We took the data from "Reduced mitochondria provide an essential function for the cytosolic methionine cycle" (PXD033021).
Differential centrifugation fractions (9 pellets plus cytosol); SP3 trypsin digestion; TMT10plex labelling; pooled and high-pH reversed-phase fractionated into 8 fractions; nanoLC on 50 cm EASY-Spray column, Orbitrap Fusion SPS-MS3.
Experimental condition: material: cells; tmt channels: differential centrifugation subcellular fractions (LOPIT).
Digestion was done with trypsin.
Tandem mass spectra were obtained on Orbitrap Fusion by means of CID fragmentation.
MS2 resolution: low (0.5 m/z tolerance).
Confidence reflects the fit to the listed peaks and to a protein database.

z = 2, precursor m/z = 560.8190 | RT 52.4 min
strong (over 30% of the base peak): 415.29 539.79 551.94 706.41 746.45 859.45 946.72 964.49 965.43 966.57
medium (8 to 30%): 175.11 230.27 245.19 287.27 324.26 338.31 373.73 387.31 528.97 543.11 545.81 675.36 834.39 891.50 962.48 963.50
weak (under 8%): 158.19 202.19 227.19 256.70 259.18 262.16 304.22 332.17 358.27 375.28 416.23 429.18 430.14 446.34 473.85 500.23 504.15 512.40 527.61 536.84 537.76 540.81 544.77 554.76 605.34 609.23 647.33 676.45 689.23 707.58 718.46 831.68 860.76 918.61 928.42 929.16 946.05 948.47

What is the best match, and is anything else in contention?
[+229.1629]-GQPYAISR
Reliability: 0.99

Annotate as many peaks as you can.
y1-NH3 at 158.19, y1 at 175.11, y2-NH3 at 245.19, a1 at 259.18, y2 at 262.16, b1 at 287.27, y3-NH3 at 358.27, y3 at 375.28, a2 at 387.31, b2 at 415.29, b2 13C at 416.23, y4-NH3 at 429.18, y4 at 446.34, b3 at 512.40, p-H2O^2 at 551.94, b4 at 675.36, b4 13C at 676.45, y6 at 706.41, y6 13C at 707.58, a5 at 718.46, b5 at 746.45, y7 at 834.39, b6 at 859.45, b7 at 946.72

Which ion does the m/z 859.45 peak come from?
The peak at m/z 859.45 is the ion b6, which here means the first 6 residues (GQPYAI), charge 1+.

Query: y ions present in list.
y1, y2, y3, y4, y6 and y7.

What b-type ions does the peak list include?
b1, b2, b3, b4, b5, b6 and b7.

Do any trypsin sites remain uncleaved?
None were missed.